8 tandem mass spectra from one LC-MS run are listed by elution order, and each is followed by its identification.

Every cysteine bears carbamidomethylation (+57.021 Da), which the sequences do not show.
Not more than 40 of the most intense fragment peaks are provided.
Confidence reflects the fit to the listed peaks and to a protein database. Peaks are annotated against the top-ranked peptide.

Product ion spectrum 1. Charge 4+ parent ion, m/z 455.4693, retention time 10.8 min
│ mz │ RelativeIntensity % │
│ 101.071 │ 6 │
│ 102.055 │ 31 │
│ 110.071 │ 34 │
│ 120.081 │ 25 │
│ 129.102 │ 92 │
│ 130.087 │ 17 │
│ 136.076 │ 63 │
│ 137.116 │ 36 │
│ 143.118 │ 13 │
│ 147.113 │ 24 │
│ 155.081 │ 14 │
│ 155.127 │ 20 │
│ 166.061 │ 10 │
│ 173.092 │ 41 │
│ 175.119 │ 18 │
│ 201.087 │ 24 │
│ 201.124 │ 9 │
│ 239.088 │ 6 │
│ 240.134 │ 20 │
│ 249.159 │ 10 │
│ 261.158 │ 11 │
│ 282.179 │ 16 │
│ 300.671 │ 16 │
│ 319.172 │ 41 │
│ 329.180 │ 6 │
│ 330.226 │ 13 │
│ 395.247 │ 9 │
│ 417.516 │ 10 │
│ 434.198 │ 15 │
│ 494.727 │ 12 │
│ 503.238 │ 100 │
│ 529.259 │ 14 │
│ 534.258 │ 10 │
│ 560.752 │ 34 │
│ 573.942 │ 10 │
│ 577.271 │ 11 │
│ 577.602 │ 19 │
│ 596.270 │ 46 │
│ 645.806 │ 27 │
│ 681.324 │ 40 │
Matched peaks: 101.07 (immonium Q); 102.06 (immonium E); 173.09 (a2); 175.12 (y1); 201.09 (b2); 319.17 (y3); 329.18 (int(EKA)); 434.20 (y4); 494.73 (y9-NH3++); 503.24 (y9++); 529.26 (b5); 560.75 (y10++); 596.27 (y11++); 645.81 (y12++); 681.32 (y13++)
Proposed sequence: AEEKAVADTRDQADGSR
Reliability: confident
Precursor mass error: -1.3 ppm
Cleavages seen: 9 of 16
From protein: Polymeric immunoglobulin receptor (PIGR, P01833)

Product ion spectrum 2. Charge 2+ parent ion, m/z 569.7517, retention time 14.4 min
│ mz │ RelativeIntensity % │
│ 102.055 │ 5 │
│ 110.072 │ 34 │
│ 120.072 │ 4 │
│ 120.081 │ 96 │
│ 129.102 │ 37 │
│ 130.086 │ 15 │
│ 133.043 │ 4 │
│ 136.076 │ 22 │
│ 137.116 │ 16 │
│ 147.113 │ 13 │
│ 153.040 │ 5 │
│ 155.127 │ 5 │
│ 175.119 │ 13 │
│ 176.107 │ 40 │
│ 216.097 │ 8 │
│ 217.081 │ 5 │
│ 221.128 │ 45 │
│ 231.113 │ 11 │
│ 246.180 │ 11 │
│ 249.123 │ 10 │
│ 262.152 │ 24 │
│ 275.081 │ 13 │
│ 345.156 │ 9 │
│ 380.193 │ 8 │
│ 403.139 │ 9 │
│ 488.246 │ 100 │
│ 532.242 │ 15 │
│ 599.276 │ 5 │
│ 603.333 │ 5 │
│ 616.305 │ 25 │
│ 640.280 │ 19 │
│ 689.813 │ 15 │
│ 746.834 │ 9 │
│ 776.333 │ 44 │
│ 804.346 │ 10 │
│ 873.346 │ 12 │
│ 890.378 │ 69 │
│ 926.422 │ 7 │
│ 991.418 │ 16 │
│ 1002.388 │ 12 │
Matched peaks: 102.06 (immonium E); 120.08 (immonium F); 133.04 (immonium C(cam)); 175.12 (y1); 216.10 (int(TN)); 217.08 (int(ES)); 221.13 (a2); 231.11 (b2-H2O); 249.12 (b2); 262.15 (y2); 275.08 (int(NC)); 345.16 (b3-H2O); 403.14 (int(NCQ)); 488.25 (y4); 599.28 (y5-NH3); 616.31 (y5); 776.33 (y6); 873.35 (y7-NH3); 890.38 (y7); 991.42 (y8)
Proposed sequence: FTNCQPESR
Reliability: confident
Precursor mass error: +1.4 ppm
Cleavages seen: 7 of 8
From protein: GDNF family receptor alpha-1 (GFRA1, P56159)

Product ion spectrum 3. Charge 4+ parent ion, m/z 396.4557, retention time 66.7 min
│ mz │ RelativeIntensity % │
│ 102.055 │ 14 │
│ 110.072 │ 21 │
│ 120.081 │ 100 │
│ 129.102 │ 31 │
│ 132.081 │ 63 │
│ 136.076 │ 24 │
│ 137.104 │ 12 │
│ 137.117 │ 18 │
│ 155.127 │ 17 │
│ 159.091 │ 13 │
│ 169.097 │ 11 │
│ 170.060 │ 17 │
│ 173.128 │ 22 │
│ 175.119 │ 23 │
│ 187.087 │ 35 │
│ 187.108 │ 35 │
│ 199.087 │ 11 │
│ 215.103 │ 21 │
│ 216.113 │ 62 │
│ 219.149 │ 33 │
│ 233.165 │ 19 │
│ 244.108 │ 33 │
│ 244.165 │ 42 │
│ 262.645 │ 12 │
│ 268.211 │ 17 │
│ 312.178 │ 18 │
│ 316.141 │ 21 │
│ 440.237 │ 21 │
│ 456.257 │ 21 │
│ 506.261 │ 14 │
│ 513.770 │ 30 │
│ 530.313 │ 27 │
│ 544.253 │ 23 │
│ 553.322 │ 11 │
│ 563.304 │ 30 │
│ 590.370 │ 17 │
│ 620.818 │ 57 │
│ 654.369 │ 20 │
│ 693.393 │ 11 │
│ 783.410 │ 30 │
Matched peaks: 102.06 (immonium E); 110.07 (immonium H); 159.09 (immonium W); 175.12 (y1); 216.11 (a2); 244.11 (b2); 312.18 (y2); 440.24 (y3); 456.26 (y7++); 513.77 (y8++); 553.32 (y4); 563.30 (y9++); 620.82 (y10++); 654.37 (y5); 783.41 (y6)
Proposed sequence: GWVDVDKETLQHR
Reliability: confident
Precursor mass error: +2.4 ppm
Cleavages seen: 11 of 12
From protein: Sulfide:quinone oxidoreductase, mitochondrial (SQOR, Q9Y6N5)

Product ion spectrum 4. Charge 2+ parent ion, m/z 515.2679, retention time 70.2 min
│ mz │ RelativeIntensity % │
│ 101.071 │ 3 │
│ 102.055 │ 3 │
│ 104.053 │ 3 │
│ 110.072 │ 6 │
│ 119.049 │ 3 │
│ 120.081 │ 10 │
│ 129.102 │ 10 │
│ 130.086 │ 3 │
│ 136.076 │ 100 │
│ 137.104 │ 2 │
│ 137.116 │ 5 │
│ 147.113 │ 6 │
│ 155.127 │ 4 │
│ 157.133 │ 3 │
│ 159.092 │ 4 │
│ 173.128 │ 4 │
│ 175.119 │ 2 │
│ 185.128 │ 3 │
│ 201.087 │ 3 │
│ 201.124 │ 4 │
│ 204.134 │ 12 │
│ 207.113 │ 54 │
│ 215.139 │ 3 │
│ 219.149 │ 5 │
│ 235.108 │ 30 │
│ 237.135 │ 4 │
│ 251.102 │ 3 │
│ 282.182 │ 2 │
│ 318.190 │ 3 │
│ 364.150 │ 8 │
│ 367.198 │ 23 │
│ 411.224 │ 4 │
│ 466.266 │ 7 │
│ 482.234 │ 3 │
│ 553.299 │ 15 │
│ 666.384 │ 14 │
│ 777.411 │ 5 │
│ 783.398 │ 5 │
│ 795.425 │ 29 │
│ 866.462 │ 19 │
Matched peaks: 102.06 (immonium E); 129.10 (y1-H2O); 130.09 (y1-NH3); 136.08 (immonium Y); 147.11 (y1); 173.13 (int(LS-CO)); 201.09 (int(AE)); 201.12 (int(LS)); 204.13 (y2); 207.11 (a2); 235.11 (b2); 364.15 (b3); 367.20 (y3); 466.27 (y4); 553.30 (y5); 666.38 (y6); 777.41 (y7-H2O); 795.43 (y7); 866.46 (y8)
Proposed sequence: YAELSVYGK
Reliability: confident
Precursor mass error: +3.3 ppm
Cleavages seen: 8 of 8
From protein: Glutamine-dependent NAD(+) synthetase (NADSYN1, Q6IA69)

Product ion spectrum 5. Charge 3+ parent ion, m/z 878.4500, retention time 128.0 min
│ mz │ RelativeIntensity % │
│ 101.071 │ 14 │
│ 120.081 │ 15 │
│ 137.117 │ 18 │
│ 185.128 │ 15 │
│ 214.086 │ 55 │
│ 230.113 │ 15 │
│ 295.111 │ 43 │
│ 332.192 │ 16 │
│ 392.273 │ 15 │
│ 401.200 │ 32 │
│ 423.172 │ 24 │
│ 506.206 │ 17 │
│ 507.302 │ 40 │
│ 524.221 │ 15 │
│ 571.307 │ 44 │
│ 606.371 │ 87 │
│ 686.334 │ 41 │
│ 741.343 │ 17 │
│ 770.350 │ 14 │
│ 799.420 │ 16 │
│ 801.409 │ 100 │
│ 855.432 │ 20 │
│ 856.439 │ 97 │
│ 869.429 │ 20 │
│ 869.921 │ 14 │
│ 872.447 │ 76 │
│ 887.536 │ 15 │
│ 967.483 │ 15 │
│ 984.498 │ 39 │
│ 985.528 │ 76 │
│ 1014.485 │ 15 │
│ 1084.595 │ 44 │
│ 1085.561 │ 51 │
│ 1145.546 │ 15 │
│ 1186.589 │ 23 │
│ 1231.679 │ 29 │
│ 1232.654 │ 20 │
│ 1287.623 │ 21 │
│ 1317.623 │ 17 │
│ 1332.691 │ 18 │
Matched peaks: 101.07 (immonium Q); 120.08 (immonium F); 332.19 (y3); 801.41 (y8); 872.45 (y9); 985.53 (y10); 1084.60 (y11)
Proposed sequence: [+42.0106]-NNQALRRFMQTFVLAPEGSVANK
Reliability: fairly confident
Precursor mass error: -9.9 ppm
Cleavages seen: 5 of 22
From protein: Ras GTPase-activating protein-binding protein 1 (G3BP1, Q13283)

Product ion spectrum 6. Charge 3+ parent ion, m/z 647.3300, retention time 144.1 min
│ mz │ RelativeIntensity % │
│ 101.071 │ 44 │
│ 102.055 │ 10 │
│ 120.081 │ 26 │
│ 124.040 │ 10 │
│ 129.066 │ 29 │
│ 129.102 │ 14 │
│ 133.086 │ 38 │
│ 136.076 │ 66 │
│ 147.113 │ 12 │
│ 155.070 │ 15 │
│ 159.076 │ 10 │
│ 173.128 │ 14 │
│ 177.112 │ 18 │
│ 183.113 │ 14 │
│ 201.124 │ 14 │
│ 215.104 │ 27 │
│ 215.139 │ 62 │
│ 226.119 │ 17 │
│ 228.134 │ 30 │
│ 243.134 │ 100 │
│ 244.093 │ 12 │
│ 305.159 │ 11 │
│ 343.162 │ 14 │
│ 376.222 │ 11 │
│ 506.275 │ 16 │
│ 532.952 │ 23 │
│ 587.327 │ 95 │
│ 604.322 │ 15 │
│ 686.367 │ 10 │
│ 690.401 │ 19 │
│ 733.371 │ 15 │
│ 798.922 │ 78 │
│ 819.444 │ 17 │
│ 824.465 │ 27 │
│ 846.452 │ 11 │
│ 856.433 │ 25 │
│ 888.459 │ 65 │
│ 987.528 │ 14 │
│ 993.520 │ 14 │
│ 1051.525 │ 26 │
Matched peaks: 101.07 (a2); 102.06 (immonium E); 120.08 (immonium F); 129.07 (b2); 129.10 (y1-H2O); 147.11 (y1); 228.13 (b3); 343.16 (b4); 376.22 (y3); 604.32 (y5); 686.37 (y11++); 733.37 (y6); 798.92 (y13++); 846.45 (y7); 856.43 (y14++); 993.52 (y8)
Proposed sequence: GAVDPQLQHFIEVETQK isolated at M+1
Reliability: fairly confident
Cleavages seen: 10 of 16
From protein: Mitochondrial import inner membrane translocase subunit Tim8 A (TIMM8A, O60220)

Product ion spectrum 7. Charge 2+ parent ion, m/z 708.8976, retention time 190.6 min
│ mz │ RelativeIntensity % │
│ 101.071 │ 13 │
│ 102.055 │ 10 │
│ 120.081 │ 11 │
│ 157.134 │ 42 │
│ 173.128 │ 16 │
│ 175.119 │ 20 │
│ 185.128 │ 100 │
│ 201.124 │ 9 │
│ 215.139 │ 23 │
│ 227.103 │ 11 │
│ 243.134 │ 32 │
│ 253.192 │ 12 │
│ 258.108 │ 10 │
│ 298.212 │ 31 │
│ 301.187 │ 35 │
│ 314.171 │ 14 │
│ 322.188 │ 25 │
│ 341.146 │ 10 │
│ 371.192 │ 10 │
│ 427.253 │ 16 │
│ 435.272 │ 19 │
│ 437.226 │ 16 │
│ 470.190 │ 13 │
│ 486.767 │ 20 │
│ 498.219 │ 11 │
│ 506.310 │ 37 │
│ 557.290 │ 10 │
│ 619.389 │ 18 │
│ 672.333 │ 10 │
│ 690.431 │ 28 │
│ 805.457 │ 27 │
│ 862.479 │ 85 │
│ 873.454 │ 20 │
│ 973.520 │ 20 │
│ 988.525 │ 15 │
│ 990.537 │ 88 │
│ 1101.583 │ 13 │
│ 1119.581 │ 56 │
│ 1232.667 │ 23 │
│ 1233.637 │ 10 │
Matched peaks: 101.07 (immonium Q); 102.06 (immonium E); 120.08 (immonium F); 157.13 (a2); 175.12 (y1); 185.13 (b2); 215.14 (int(LE-CO)); 243.13 (int(LE)); 258.11 (int(EQ)); 298.21 (b3); 314.17 (int(ALE)); 322.19 (y2); 371.19 (int(LEQ)); 427.25 (b4); 435.27 (y3); 486.77 (y9-H2O++); 506.31 (y4); 619.39 (y5); 690.43 (y6); 805.46 (y7); 862.48 (y8); 990.54 (y9); 1119.58 (y10); 1232.67 (y11)
Proposed sequence: LALEQGDALALFR
Reliability: confident
Precursor mass error: +2.4 ppm
Cleavages seen: 11 of 12
From protein: Ras GTPase-activating-like protein IQGAP1 (IQGAP1, P46940)

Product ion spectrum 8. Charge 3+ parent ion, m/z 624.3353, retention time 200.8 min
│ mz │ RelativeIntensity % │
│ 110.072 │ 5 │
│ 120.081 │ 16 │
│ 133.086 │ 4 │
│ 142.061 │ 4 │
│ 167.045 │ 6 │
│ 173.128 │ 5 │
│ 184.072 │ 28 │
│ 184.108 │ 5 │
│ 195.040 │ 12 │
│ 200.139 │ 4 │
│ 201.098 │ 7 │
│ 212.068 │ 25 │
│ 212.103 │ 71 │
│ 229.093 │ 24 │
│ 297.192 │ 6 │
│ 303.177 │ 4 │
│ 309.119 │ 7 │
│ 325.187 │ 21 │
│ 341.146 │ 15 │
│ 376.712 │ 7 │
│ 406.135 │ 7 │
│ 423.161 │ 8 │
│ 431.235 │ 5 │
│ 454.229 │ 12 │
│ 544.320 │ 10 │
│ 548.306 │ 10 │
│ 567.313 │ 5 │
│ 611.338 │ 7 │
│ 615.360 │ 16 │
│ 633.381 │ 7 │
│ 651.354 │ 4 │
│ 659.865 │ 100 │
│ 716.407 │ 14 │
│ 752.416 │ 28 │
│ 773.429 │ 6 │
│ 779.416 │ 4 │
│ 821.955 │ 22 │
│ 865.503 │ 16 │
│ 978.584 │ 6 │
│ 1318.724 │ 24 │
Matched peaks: 110.07 (immonium H); 184.11 (int(NP-CO)); 201.10 (a2); 212.07 (b2-NH3); 212.10 (int(NP)); 229.09 (b2); 303.18 (y3); 309.12 (b3-NH3); 325.19 (int(PNI)); 341.15 (int(PNE)); 376.71 (y7++); 423.16 (b4-NH3); 431.24 (y4); 454.23 (int(IPNE)); 544.32 (y5); 548.31 (y15+++); 567.31 (int(PNEII)); 611.34 (y11++); 615.36 (y6); 651.35 (y12-NH3++); 659.87 (y12++); 716.41 (y13++); 752.42 (y7); 773.43 (y14++); 821.96 (y15++); 865.50 (y8); 978.58 (y9); 1318.72 (y12)
Proposed sequence: NNPNIPNEIIHALQAGR
Reliability: confident
Precursor mass error: +1.7 ppm
Cleavages seen: 12 of 16
From protein: Heterogeneous nuclear ribonucleoprotein M (HNRNPM, P52272)

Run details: Sample organism: Homo sapiens. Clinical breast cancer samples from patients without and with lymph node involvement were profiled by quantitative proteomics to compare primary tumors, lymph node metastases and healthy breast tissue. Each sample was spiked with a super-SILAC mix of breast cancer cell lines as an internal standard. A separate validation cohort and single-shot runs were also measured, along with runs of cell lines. MS/MS fragmentation: HCD.